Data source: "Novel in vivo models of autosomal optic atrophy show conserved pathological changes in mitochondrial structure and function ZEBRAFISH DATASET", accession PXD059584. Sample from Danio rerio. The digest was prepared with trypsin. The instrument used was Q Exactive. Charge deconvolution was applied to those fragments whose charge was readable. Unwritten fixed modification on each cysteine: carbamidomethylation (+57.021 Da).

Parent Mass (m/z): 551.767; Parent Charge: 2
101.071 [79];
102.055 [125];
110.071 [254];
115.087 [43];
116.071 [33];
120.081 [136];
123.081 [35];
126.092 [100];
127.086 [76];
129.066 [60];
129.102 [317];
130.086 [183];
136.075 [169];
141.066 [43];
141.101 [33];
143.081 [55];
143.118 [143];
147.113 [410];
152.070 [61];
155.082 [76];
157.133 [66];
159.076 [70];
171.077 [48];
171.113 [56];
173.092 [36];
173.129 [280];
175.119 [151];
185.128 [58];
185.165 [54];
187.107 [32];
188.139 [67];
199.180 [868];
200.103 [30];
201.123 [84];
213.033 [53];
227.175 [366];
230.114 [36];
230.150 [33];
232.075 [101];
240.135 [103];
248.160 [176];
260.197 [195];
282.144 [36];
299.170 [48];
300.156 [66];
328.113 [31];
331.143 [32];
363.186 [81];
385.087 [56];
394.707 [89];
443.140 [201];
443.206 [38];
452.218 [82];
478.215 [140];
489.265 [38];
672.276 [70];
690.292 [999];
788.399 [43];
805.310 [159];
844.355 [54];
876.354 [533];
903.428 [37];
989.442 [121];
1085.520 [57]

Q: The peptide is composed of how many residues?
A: A total of 10 residues.

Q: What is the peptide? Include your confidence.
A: ILADPDDDTK
Estimated confidence: confident, 99%

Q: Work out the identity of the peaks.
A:
ion	m/z
y1	147.113
y2	248.160
y3	363.186
y4	478.215
y6	690.292
y7	805.310
y8	876.354
y9	989.442
b2	227.175
y1-H2O	129.102
y1-NH3	130.086
y2-H2O	230.150
y6-H2O	672.276
a2	199.180
LA-CO internal	157.133
LA internal	185.128
LAD internal	300.156
DPD internal	328.113
DPDD internal	443.140

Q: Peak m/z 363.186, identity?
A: m/z 363.186 represents y3, namely the last 3 residues (DTK), charge 1+.

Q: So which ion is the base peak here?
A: The ion y6 accounts for m/z 690.292: the last 6 residues (PDDDTK), charge 1+.

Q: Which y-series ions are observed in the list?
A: y1, y2, y3, y4, y6, y7, y8 and y9.

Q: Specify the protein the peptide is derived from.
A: Epiplakin isoform X1 (eppk1, A0AC58HX54), residues 1703 to 1712.